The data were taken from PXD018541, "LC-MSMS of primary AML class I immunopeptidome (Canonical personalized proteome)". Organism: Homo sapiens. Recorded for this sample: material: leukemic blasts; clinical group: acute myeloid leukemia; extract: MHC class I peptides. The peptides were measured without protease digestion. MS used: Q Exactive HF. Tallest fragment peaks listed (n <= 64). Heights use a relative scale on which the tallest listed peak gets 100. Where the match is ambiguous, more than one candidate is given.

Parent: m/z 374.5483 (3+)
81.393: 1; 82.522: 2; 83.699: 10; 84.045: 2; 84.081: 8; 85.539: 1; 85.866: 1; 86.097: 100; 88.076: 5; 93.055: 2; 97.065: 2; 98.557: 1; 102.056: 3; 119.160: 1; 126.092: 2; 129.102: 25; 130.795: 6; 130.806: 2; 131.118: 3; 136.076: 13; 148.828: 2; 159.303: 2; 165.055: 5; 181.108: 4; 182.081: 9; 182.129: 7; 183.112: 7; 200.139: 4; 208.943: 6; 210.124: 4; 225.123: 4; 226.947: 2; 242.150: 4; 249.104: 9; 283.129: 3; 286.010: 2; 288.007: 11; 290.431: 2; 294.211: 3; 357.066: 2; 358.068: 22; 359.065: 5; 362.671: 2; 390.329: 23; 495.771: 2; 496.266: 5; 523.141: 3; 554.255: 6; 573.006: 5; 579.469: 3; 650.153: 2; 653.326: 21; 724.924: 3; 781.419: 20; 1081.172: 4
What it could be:
1. IQVKVRDTY [99%]
Mods: none
Formula: C50H84N14O15
Cleavages seen: 6 of 8
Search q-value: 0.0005
Organism: Homo sapiens
Interpreted peaks: {"182.08": "y1", "283.13": "y2", "554.26": "y4", "653.33": "y5", "781.42": "y6", "242.15": "b2", "495.77": "y8-H2O++", "496.27": "y8-NH3++", "225.12": "b2-NH3", "84.05": "imm(Q-NH3)", "84.08": "imm(K-NH3)", "86.10": "imm(L/I)", "136.08": "imm(Y)"}